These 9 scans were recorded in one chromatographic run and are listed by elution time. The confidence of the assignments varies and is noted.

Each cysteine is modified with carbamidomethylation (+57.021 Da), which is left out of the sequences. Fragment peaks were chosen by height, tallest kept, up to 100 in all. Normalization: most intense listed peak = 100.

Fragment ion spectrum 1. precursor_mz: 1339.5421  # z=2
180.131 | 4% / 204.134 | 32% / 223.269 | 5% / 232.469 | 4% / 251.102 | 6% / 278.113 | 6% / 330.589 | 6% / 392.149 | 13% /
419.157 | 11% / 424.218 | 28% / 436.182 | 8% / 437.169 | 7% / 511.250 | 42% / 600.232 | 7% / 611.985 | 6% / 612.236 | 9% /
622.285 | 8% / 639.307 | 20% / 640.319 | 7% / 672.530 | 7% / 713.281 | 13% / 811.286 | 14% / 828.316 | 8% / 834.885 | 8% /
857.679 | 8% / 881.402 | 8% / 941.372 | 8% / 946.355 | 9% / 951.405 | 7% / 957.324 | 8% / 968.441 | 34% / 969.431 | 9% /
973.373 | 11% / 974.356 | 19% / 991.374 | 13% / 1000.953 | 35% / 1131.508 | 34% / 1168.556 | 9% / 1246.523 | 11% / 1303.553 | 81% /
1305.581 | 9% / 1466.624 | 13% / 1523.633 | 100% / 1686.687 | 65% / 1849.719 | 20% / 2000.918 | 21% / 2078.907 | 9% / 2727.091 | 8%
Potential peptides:
1. DYTGYNNYYGYGDYSNQQSGYGK isolated at M+1 [probable]
Peak labels: 1523.633 y14; 1303.553 y12; 1686.687 y15; 511.250 y5; 1131.508 y10; 968.441 y9; 204.134 y2; 424.218 y4; 639.307 y6; 974.356 b8-NH3; 811.286 b7-NH3; 1466.624 y13; 991.374 b8; 973.373 b8-H2O; 419.157 b4-H2O; 1246.523 y11; 881.402 y8; 828.316 b7; 436.182 int(TGYN); 622.285 y6-NH3; 437.169 b4; 600.232 b5; 951.405 y9-NH3; 278.113 int(YN); 251.102 a2

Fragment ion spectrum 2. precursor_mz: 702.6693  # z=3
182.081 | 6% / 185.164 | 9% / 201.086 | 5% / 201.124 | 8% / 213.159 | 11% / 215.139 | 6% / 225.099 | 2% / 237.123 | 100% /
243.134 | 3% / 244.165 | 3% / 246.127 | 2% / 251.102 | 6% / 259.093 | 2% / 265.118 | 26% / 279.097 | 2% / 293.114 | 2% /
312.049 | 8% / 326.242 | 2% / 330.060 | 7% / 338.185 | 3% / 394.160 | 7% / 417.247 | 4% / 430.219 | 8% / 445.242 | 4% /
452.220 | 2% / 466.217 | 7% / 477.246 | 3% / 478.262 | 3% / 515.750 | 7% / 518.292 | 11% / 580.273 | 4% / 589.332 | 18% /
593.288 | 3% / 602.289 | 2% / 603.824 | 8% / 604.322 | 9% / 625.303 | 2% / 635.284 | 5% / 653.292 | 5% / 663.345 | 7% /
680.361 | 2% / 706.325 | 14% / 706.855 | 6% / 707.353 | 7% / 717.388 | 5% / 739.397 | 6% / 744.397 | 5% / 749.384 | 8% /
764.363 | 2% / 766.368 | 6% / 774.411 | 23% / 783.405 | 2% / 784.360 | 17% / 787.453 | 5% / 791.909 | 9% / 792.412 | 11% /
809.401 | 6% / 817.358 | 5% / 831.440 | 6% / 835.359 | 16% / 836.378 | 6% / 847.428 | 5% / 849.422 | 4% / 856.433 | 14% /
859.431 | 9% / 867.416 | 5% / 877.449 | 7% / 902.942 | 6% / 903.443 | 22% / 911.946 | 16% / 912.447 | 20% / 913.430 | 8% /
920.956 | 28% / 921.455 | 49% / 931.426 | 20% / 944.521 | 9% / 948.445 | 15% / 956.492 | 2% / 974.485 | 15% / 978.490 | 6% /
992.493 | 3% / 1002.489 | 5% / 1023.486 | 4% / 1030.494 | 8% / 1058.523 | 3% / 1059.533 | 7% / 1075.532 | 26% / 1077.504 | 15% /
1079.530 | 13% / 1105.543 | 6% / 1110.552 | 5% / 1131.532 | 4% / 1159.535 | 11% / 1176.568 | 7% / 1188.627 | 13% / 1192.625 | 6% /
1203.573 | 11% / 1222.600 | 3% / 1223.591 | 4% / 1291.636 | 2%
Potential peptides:
1. TYEEGLSHLTAEGQATLER isolated at M+1 [probable]
Peak labels: 237.123 a2; 921.455 y17++ isotope; 920.956 y17++; 1075.532 y10; 265.118 b2; 774.411 y7; 903.443 y8; 912.447 y17-NH3++; 589.332 y5; 911.946 y17-H2O++; 974.485 y9; 856.433 y16++; 1188.627 y11; 792.412 y15++ isotope; 518.292 y4; 791.909 y15++; 1030.494 b9; 201.124 int(LS); 394.160 b3; 515.750 b9++; 707.353 y13++ isotope; 663.345 y12++; 1059.533 y10-NH3 isotope; 706.855 y13++; 215.139 int(LT); 836.378 b16-NH3++; 1002.489 y18++; 847.428 y16-H2O++; 201.086 int(AE); 717.388 y6; 417.247 y3; 1131.532 b10; 338.185 int(LSH); 243.134 int(LE); 1058.523 y10-NH3; 293.114 int(YE); 783.405 y15-NH3++; 956.492 y9-H2O; 259.093 int(EE); 225.099 int(SH)

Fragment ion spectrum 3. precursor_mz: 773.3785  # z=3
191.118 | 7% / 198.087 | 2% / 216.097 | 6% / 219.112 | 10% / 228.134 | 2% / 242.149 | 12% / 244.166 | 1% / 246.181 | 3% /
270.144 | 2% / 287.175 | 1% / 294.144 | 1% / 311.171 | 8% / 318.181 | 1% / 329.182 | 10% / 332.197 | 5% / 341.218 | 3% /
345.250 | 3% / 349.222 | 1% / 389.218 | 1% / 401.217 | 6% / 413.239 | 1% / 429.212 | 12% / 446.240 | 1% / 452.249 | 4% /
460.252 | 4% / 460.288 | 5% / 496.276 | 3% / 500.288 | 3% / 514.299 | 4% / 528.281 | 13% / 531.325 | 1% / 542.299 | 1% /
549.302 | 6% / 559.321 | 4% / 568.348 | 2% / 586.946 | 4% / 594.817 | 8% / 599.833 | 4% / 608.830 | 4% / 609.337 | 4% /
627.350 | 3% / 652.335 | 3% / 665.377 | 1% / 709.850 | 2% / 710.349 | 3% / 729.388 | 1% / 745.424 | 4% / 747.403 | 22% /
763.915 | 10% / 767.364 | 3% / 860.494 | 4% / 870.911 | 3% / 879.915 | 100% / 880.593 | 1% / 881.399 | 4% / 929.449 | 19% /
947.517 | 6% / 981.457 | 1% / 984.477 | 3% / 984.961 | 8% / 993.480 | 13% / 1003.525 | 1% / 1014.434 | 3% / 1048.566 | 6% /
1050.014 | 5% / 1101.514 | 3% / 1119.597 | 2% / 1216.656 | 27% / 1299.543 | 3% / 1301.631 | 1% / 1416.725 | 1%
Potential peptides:
1. AFIQVPQDDDARTDAVDSVVR isolated at M+1 [probable]
Peak labels: 879.915 y16++; 929.449 b17++; 993.480 y18++; 242.149 int(IQ); 219.112 b2; 329.182 y6-NH3++; 594.817 y11++; 984.961 y18-NH3++; 191.118 a2; 332.197 b3; 1050.014 y19++; 460.288 y4; 559.321 b5; 745.424 y7; 460.252 b4; 341.218 int(IQV); 652.335 y12++; 984.477 y18-H2O++; 767.364 y14++; 870.911 y16-H2O++; 710.349 y13++ isotope; 709.850 y13++; 228.134 int(QV); 389.218 int(FIQ); 542.299 b5-NH3
Apparently also in the isolation window: QSLPATSIPTPASFK (2+), giving 216.097 b2; 452.249 y4; 549.302 y5; 747.403 y7; 860.494 y8; 947.517 y9; 1048.566 y10; 1216.656 y12

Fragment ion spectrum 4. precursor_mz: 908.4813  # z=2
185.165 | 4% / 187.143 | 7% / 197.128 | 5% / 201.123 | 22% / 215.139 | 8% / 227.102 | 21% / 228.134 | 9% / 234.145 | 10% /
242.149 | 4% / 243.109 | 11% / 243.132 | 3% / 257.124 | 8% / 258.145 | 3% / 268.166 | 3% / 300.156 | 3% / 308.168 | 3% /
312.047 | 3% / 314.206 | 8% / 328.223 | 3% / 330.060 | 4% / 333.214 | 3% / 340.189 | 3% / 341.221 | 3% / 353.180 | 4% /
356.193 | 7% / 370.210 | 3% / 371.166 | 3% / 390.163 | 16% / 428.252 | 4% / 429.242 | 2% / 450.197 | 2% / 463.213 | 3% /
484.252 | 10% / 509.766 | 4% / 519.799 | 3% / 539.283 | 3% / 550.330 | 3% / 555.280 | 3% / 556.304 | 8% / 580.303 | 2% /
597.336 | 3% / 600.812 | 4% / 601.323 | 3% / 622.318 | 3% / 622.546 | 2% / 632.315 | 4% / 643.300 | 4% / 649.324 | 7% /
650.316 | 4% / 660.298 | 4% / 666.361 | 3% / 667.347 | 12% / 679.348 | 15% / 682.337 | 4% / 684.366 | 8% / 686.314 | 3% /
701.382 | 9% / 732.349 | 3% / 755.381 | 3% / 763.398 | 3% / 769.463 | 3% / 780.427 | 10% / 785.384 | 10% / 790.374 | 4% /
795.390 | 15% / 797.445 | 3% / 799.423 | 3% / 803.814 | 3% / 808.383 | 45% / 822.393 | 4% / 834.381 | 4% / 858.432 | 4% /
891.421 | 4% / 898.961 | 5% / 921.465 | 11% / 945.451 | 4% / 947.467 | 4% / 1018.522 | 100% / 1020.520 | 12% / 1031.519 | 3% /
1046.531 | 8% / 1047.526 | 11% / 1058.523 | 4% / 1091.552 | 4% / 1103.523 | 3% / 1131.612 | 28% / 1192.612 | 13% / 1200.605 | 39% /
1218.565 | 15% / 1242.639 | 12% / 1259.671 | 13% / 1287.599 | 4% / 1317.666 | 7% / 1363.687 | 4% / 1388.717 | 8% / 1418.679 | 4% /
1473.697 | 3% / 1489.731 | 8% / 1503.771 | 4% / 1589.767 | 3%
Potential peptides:
1. SLLNQQLPIESQMVSK isolated at M+1 [probable]
Peak labels: 1018.522 y9; 808.383 y7; 1131.612 y10; 201.123 b2; 679.348 y6; 1259.671 y11; 667.347 b6-NH3; 1242.639 y11-NH3; 921.465 y8; 243.109 int(NQ); 234.145 y2; 484.252 int(LNQQ); 780.427 b7-NH3; 228.134 int(LN); 556.304 b5; 215.139 int(IE-CO); 257.124 int(QQ); 684.366 b6; 314.206 b3; 356.193 int(LNQ); 428.252 b4; 790.374 y7-H2O; 509.766 y9++; 242.149 int(QL); 370.210 int(QQL); 371.166 int(NQQ); 341.221 int(LLN); 686.314 int(PIESQM); 333.214 y3; 797.445 b7; 340.189 int(PIE); 539.283 b5-NH3; 243.132 int(IE); 799.423 y14-NH3++; 555.280 int(PIESQ); 666.361 b6-H2O

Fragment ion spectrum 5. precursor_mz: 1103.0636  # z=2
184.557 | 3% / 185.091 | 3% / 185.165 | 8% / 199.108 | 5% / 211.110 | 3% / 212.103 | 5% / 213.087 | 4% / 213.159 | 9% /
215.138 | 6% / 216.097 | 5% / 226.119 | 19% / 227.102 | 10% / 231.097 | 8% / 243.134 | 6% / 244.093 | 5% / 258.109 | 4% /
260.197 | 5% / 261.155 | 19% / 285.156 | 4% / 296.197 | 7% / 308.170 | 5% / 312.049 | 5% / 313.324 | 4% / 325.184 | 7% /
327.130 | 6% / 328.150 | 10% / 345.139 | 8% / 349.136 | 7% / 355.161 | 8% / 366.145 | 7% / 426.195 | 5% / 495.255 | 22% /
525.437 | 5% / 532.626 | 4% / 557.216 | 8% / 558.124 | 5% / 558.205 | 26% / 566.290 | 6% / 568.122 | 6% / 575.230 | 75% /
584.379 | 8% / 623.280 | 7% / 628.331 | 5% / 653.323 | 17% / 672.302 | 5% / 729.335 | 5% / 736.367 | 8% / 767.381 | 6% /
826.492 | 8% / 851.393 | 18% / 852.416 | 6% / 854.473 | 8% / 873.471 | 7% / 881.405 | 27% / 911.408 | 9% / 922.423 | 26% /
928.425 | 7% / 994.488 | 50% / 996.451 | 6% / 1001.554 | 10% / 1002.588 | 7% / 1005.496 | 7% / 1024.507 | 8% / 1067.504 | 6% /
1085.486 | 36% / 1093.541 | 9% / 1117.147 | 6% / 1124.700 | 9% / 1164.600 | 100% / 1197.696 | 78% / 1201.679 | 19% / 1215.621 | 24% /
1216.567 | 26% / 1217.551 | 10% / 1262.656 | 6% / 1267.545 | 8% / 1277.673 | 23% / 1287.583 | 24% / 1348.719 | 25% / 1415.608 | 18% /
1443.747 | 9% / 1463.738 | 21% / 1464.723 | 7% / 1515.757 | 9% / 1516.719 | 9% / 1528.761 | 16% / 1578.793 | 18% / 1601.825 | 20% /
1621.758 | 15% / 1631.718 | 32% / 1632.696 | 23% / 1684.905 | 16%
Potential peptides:
1. VITENANDAIGILNNSASFNK [secure]
Peak labels: 1164.600 y11; 994.488 y9; 881.405 y8; 1348.719 y13; 1277.673 y12; 495.255 y4; 1463.738 y14; 261.155 y2; 653.323 y6; 911.408 b9-NH3; 213.159 b2; 345.139 int(TEN); 1024.507 b10-NH3; 185.165 a2; 296.197 b3-H2O; 928.425 b9; 566.290 y5; 767.381 y7; 327.130 int(TEN-H2O); 628.331 b6

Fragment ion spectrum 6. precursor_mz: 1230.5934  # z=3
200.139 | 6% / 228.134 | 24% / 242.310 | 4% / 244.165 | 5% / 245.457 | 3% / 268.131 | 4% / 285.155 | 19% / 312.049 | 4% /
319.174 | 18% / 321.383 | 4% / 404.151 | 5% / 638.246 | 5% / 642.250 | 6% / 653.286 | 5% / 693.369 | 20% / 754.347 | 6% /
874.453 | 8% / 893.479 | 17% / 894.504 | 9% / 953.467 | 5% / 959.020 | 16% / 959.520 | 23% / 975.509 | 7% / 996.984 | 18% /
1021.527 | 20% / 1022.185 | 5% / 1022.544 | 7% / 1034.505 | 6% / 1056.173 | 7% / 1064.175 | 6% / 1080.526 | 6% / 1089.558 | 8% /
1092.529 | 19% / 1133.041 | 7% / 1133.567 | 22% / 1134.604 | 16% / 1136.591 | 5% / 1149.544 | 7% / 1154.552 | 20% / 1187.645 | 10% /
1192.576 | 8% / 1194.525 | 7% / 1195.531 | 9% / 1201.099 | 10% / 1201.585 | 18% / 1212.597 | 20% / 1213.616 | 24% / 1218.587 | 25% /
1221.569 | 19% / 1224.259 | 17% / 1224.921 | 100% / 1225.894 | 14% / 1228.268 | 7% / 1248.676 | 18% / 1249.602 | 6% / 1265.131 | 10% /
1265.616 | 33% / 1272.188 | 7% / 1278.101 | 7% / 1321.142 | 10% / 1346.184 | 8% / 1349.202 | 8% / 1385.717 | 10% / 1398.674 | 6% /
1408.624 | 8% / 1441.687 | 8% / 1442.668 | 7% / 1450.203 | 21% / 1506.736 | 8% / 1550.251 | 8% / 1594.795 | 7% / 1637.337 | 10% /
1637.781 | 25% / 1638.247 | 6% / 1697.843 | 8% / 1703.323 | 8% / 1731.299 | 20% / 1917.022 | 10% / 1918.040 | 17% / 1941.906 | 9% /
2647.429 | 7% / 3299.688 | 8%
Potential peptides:
1. NLGMSSSLNQQGAHSALSSASTSSHNLQSIFNIGSR isolated at M+1 [probable]
Peak labels: 228.134 b2; 1450.203 y28++; 693.369 y6; 1154.552 y34+++; 1021.527 y9; 1731.299 y34++; 285.155 b3; 319.174 y3; 996.984 y19++; 1248.676 y11; 893.479 y8; 1224.259 parent-H2O+++; 1134.604 y10; 1201.099 y23++; 1265.131 y25++; 1385.717 y12; 1941.906 b20; 1192.576 y23-NH3++; 1441.687 y28-NH3++; 1408.624 b14-NH3; 874.453 y16++; 1550.251 y30++; 1506.736 y29++; 1278.101 b26++; 1398.674 b28++; 200.139 a2; 1080.526 y21-NH3++; 953.467 y18++; 268.131 b3-NH3

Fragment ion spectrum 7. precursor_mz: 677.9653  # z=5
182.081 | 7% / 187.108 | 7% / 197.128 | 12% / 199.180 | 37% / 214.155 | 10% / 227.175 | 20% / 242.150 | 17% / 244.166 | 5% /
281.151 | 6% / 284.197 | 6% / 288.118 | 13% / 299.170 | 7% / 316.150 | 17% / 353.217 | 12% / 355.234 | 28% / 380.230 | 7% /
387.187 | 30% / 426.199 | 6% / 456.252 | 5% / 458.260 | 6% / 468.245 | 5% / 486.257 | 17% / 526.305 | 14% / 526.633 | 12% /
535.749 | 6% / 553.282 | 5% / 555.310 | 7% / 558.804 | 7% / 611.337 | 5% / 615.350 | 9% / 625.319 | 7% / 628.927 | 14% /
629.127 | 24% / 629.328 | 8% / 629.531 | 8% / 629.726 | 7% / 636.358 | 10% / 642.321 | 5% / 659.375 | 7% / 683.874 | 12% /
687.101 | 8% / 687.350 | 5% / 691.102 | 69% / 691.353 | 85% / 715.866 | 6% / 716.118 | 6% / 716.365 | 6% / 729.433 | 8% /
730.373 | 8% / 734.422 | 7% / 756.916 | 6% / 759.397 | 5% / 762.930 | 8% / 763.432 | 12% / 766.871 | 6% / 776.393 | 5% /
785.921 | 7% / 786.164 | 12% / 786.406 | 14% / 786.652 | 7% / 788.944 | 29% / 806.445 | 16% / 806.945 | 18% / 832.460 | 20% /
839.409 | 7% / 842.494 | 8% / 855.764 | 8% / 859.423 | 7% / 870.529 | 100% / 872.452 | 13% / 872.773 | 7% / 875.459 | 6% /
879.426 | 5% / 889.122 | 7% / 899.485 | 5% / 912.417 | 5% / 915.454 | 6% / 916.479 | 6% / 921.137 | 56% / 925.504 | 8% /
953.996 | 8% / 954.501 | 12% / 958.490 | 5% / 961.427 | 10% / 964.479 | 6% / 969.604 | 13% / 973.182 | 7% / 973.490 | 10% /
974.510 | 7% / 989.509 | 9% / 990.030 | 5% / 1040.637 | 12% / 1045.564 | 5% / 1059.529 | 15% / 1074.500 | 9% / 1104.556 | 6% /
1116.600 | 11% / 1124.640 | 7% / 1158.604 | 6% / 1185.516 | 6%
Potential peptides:
1. LLQLGVPVNDKDDAGWSPLHIAASAGRDEIVK isolated at M+1 [favoured]
2. LLQLGVPVN[Deamidated]DKDDAGWSPLHIAASAGRDEIVK [outside chance]
Either deamidation, or the instrument picked a heavier isotope.
Peak labels for the first candidate: 921.137 y26+++; 199.180 a2; 788.944 y15++; 355.234 b3; 832.460 y16++; 227.175 b2; 526.305 y15+++; 683.874 y13++; 353.217 int(GVPV); 1116.600 y11; 615.350 y12++; 855.764 y24+++; 925.504 y17++; 558.804 y11++; 555.310 y16+++; 299.170 int(QLG); 426.199 int(PVND); 1104.556 y21++; 456.252 y13+++; 1045.564 y10; 759.397 b15-H2O++

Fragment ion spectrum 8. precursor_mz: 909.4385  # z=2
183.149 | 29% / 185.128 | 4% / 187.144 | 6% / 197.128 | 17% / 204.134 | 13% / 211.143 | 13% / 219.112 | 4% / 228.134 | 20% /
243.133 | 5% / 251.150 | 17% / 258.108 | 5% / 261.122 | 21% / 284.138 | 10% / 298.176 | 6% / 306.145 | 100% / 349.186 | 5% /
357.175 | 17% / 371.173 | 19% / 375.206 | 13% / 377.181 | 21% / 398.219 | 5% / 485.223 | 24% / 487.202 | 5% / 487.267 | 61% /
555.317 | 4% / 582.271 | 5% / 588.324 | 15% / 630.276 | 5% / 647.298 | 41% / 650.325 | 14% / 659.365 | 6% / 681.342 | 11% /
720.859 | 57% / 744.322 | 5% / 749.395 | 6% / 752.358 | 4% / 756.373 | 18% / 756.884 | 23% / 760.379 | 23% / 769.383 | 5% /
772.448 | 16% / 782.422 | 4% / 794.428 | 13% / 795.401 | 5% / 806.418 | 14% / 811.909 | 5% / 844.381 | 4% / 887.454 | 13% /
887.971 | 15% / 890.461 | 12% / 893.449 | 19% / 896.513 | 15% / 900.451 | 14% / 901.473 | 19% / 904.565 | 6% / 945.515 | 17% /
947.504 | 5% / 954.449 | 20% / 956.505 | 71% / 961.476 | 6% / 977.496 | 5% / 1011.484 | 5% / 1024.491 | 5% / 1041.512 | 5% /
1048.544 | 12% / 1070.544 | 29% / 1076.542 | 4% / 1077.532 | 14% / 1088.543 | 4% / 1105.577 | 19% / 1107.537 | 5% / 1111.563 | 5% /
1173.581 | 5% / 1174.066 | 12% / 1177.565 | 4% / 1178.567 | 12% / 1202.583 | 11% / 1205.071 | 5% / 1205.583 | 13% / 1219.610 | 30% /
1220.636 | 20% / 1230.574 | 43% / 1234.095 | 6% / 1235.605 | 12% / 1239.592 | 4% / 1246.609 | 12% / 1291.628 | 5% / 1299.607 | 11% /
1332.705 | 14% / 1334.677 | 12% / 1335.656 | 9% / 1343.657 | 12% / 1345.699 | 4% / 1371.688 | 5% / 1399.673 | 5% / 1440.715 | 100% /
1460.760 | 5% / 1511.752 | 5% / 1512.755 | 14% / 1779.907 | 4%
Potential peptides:
1. SAFAPICNPVLCPWGK isolated at M+1 [probable]
Peak labels: 306.145 b3; 1440.715 y12; 956.505 y8; 487.267 y4; 720.859 y12++; 1230.574 y10; 647.298 y5; 1070.544 y9; 183.149 int(PI-CO); 760.379 y6; 377.181 b4; 371.173 int(PIC); 756.373 y13++; 197.128 int(PV); 1512.755 y13 isotope; 204.134 y2; 211.143 int(PI); 1343.657 y11; 681.342 int(PICNPV); 284.138 int(PW); 630.276 y5-NH3; 1511.752 y13; 582.271 int(PICNP); 349.186 a4; 219.112 int(AF)

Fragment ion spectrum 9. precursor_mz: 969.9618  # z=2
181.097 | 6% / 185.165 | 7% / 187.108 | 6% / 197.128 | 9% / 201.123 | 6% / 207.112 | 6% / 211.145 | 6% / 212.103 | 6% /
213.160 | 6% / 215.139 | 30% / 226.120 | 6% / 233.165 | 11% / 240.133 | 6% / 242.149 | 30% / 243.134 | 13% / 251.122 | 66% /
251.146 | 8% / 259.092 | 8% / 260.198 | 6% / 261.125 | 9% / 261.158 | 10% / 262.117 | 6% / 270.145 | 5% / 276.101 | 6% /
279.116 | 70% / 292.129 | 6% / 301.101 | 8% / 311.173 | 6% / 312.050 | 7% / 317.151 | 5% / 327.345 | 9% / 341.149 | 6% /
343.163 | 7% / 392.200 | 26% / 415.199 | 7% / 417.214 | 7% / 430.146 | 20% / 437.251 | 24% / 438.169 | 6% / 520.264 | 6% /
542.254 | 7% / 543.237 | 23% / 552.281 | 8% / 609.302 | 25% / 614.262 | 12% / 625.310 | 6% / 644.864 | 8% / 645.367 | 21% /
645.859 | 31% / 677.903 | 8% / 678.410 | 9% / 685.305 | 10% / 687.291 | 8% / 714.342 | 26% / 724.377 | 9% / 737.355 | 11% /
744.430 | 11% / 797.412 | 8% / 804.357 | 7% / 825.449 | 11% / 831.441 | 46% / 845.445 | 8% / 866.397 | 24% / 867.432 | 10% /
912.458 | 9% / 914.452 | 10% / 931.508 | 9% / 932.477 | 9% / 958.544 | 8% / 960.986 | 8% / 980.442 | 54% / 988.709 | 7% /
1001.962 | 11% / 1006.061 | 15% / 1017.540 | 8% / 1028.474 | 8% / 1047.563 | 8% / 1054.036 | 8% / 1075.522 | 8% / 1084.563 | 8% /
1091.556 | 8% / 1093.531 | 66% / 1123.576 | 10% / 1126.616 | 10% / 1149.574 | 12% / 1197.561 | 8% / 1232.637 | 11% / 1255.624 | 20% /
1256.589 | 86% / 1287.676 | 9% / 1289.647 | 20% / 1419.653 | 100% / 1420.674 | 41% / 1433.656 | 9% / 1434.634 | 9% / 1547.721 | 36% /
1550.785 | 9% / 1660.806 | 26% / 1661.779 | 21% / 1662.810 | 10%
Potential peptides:
1. MFLQYYLNEQGDRVY [secure]
Peak labels: 1419.653 y11; 1256.589 y10; 279.116 b2; 251.122 a2; 1093.531 y9; 980.442 y8; 1547.721 y12; 242.149 int(LQ); 1660.806 y13; 392.200 b3; 609.302 y5; 866.397 y7; 437.251 y3; 233.165 int(FL-CO); 737.355 y6; 261.158 int(FL); 1075.522 y9-H2O; 552.281 y4; 292.129 int(QY); 520.264 b4

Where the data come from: Source organism: Homo sapiens. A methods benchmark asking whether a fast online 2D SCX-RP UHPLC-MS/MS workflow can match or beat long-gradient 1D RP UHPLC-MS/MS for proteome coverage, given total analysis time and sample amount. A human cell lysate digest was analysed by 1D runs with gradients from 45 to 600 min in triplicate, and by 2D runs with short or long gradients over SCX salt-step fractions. Recorded for this sample: material: cell lysate tryptic digest; method: 1D RP UHPLC-MS/MS, 480 min gradient. Note that fragmentation was by HCD.